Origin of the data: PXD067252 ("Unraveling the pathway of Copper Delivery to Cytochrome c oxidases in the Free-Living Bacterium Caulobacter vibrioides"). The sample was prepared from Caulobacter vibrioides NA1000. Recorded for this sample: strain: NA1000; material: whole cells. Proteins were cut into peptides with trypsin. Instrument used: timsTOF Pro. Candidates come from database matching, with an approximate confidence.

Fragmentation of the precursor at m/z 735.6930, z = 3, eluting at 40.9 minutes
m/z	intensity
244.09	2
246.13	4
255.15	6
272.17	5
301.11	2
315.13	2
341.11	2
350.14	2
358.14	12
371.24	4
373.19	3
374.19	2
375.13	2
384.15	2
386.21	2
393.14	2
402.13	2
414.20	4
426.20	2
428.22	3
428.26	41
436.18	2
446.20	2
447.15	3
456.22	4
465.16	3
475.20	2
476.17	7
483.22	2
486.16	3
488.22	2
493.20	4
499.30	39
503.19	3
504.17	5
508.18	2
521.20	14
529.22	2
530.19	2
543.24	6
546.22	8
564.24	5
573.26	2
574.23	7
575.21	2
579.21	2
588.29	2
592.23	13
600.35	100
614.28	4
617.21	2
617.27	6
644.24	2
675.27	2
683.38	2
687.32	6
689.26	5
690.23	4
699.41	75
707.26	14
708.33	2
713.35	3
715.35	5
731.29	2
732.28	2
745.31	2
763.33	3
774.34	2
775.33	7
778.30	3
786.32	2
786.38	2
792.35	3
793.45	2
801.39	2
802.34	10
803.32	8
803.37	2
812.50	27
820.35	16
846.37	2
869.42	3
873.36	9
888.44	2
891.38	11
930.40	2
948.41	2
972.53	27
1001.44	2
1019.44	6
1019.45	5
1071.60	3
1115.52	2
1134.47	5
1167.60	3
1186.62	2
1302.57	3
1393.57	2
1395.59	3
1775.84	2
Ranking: {"GANDYADIAGADVC[+57.0215]IVTAGVPR": "secure"}
Mods: carbamidomethylation on C14; Molecular formula: C93H149N27O33S; Intensity explained: 73%; Backbone bonds with an ion: 17 of 21; Source protein: Malate dehydrogenase (mdh, B8GVT2); Protein positions: 62-83; Species: Caulobacter vibrioides; Residues whose order the peaks leave open: G1-D4, P21-R22
Identified fragments:
int. GAD	244.09
y2-NH3	255.15
y2	272.17
int. AND	301.11
int. AGAD	315.13
b4-NH3	341.11
int. DYA	350.14
b4	358.14
y3	371.24
int. VC[+57.0215]I	373.19
int. DVC[+57.0215]	375.13
int. NDY	393.14
y4	428.26
int. DYAD	465.16
int. DVC[+57.0215]I	488.22
a5	493.20
y5	499.30
b5-H2O	503.19
b5-NH3	504.17
b5	521.20
a6	564.24
b6-H2O	574.23
b6-NH3	575.21
b6	592.23
y6	600.35
y7	699.41
b7	707.26
a8	792.35
b8-H2O	802.34
b8-NH3	803.32
y8	812.50
b8	820.35
b9	891.38
b10-H2O	930.40
b10	948.41
y9	972.53
b11	1019.45
y10	1071.60
b12	1134.47
y11	1186.62
b14	1393.57